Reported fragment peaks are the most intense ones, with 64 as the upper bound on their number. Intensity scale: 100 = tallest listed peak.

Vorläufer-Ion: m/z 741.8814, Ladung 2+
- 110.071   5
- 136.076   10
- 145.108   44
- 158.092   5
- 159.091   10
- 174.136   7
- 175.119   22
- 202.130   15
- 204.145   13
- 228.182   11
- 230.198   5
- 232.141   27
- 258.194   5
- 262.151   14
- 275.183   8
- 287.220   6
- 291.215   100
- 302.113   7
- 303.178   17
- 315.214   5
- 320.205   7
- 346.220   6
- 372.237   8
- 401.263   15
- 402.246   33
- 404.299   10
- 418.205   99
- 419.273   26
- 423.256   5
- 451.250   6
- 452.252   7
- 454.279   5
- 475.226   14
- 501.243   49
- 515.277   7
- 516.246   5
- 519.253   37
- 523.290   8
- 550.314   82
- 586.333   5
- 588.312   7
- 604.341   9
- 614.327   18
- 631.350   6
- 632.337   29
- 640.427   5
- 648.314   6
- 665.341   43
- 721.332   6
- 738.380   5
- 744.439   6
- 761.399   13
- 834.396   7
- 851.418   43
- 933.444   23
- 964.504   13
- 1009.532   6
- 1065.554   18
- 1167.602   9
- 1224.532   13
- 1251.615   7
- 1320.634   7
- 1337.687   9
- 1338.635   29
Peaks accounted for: y1 +K[iTRAQ4plex] (291.215), y2 +Q (419.273), y3 +M (550.314), y4 +N[Deamidated] (665.341), y5 +W (851.418), y6 +L (964.504), y7 +T (1065.554), y9 +AD (1251.615), b1 +[iTRAQ4plex]-S (232.141), b2 +A (303.178), b3 +D (418.205), b4 +T (519.253), b5 +L (632.337), b7 +WN[Deamidated] (933.444), y2-H2O (401.263), y2-NH3 (402.246), y4-NH3 (648.314), y5-NH3 (834.396), b4-H2O (501.243), b5-H2O (614.327), a1 (204.145), a2 (275.183), a5 (604.341), internal WN[Deamidated] (302.113), internal DTLW (516.246), immonium W (159.091), whole tag (145.108)
Call: [iTRAQ4plex]-SADTLWN[Deamidated]MQK[iTRAQ4plex]
ID confidence: 0.99
PTMs: an iTRAQ 4-plex tag on the N-terminus, deamidation on N7 and an iTRAQ 4-plex tag on K10
Formula: C59[13C]6H103N15[15N]2O20S
Error: +3.7 ppm
Share of listed intensity explained: 71%
Cleavages seen: 9 of 9
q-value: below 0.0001
Species: Mus musculus
Precursor neutral mass: 1481.748 Da
Order not fixed by the main ion series: none

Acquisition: The sample derives from Mus musculus. The enzyme used for digestion was trypsin. The measurements were made on Q Exactive.